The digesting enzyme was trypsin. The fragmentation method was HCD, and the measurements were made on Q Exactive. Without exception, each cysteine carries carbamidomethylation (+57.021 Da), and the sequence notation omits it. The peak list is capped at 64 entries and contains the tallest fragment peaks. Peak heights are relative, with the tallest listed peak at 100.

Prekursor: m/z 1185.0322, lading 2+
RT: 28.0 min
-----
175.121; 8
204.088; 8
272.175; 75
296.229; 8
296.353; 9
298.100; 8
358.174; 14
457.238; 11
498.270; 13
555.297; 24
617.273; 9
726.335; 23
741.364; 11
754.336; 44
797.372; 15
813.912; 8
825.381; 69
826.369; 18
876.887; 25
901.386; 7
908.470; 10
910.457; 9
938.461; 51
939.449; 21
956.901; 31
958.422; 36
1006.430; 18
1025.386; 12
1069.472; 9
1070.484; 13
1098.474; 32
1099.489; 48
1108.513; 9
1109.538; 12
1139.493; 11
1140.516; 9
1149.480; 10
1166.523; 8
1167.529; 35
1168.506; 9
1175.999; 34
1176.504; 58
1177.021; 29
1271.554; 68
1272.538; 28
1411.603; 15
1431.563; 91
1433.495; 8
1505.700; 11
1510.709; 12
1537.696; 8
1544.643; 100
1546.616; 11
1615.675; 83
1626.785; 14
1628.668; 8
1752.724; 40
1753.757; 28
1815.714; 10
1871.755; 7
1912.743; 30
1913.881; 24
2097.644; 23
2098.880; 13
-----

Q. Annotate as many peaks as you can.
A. [(175.121, "y1"), (272.175, "y2"), (498.270, "y4"), (555.297, "y5"), (741.364, "y6"), (901.386, "y7"), (958.422, "y8"), (1271.554, "y11"), (1431.563, "y12"), (1544.643, "y13"), (1615.675, "y14"), (1752.724, "y15"), (876.887, "y15 2+"), (956.901, "y16 2+"), (1006.430, "y17 2+"), (1149.480, "y20 2+"), (358.174, "b4"), (457.238, "b5"), (617.273, "b6"), (754.336, "b7"), (825.381, "b8"), (938.461, "b9"), (1098.474, "b10"), (1411.603, "b13"), (1628.668, "b15"), (1871.755, "b17"), (1069.472, "y9-H2O"), (1166.523, "y10-H2O"), (1168.506, "b11-NH3"), (726.335, "a7"), (797.372, "a8"), (910.457, "a9"), (1070.484, "a10"), (1175.999, "precursor-H2O 2+"), (1176.504, "precursor-NH3 2+"), (298.100, "int. CH")]

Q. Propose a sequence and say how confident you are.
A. ATGQVCHALCSPEGCWGPEPR, probability 99%

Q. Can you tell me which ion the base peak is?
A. m/z 1544.643 = y13; the last 13 residues (LCSPEGCWGPEPR), charge 1+.

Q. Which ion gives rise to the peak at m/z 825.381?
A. The ion observed at m/z 825.381 is b8. It represents the first 8 residues (ATGQVCHA), charge 1+.